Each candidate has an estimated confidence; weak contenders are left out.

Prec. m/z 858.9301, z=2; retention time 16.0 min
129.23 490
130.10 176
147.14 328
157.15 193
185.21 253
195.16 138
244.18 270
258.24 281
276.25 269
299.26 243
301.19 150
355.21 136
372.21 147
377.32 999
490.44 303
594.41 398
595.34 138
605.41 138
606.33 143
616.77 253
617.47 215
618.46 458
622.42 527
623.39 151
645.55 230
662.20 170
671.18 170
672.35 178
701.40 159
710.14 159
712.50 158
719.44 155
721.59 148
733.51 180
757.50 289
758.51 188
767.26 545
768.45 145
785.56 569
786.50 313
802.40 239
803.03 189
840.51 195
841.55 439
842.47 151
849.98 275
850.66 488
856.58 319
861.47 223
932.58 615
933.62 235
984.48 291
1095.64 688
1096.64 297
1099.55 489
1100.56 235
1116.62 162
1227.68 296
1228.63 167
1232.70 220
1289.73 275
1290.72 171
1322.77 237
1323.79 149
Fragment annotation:
m/z 129.23: y1-H2O
m/z 147.14: y1
m/z 157.15: a2
m/z 185.21: b2
m/z 258.24: y2-H2O
m/z 276.25: y2
m/z 299.26: b3
m/z 377.32: y3
m/z 490.44: y4
m/z 594.41: a6
m/z 605.41: b6-NH3
m/z 618.46: y5
m/z 622.42: b6
m/z 623.39: b6 13C
m/z 645.55: y11++
m/z 710.14: y12++
m/z 721.59: b13++
m/z 733.51: y6
m/z 767.26: y13++
m/z 785.56: b7
m/z 786.50: b7 13C
m/z 802.40: y14++
m/z 849.98: prec-H2O++
m/z 856.58: b8
m/z 861.47: y7
m/z 932.58: y8
m/z 933.62: y8 13C
m/z 984.48: b9
m/z 1095.64: y9
m/z 1096.64: y9 13C
m/z 1099.55: b10
m/z 1100.56: b10 13C
m/z 1227.68: b11
m/z 1228.63: b11 13C
m/z 1232.70: y10
m/z 1289.73: y11
m/z 1290.72: y11 13C
m/z 1322.77: b12-H2O
m/z 1323.79: b12-H2O 13C
Best candidate: LANEGHYAQDKITEK, high, 99%
PTMs: none
Elemental formula: C74H117N21O26
Calculated monoisotopic mass: 1715.8479 Da
Mass error: -1.3 ppm
Backbone bonds with an ion: 14 of 14
Measured neutral mass: 1715.846 Da

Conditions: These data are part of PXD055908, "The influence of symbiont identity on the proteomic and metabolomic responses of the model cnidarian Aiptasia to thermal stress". Material from Exaiptasia diaphana was analysed. The proteins had been digested by trypsin. Run on Orbitrap Fusion Lumos, fragmented with HCD. MS2 resolution: low (0.5 m/z tolerance).